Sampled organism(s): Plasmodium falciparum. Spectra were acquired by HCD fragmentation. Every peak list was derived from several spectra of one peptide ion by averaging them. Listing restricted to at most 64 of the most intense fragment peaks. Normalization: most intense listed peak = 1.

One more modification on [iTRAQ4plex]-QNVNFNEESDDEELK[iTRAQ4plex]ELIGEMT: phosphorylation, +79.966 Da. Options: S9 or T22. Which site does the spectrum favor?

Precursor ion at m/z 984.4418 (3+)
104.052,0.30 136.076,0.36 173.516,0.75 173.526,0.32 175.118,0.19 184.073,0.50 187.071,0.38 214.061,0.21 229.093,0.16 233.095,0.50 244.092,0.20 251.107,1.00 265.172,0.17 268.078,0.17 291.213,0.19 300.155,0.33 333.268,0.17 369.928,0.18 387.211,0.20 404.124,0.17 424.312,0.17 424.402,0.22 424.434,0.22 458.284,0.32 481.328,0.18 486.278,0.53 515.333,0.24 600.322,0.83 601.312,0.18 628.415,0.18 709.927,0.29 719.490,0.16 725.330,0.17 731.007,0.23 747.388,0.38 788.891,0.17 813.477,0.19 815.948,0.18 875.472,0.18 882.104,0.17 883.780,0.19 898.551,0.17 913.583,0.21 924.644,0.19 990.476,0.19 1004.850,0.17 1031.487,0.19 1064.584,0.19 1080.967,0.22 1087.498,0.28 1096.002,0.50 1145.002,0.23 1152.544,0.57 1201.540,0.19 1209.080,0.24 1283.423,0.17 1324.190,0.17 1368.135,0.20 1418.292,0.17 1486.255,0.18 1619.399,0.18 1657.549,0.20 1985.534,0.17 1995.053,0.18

On the basis of y2 at 251.107, y8 at 1064.584 and b16^2+ at 1145.002, the site that fits is S9, not T22. Modified at S9: [iTRAQ4plex]-QNVNFNEES[Phospho]DDEELK[iTRAQ4plex]ELIGEMT.

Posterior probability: 99%
Annotation: 104.052 (imm. M) | 233.095 (y2-H2O) | 251.107 (y2) | 300.155 (internal-IGE) | 387.211 (b2) | 458.284 (a3) | 486.278 (b3) | 515.333 (internal-ELK[iTRAQ4plex]) | 600.322 (b4) | 628.415 (internal-LK[iTRAQ4plex]EL) | 747.388 (b5) | 990.476 (b7) | 1031.487 (b15-H3PO4^2+) | 1064.584 (y8) | 1096.002 (b16-H3PO4^2+) | 1145.002 (b16^2+) | 1152.544 (b17-H3PO4^2+) | 1201.540 (b17^2+) | 1209.080 (b18-H3PO4^2+)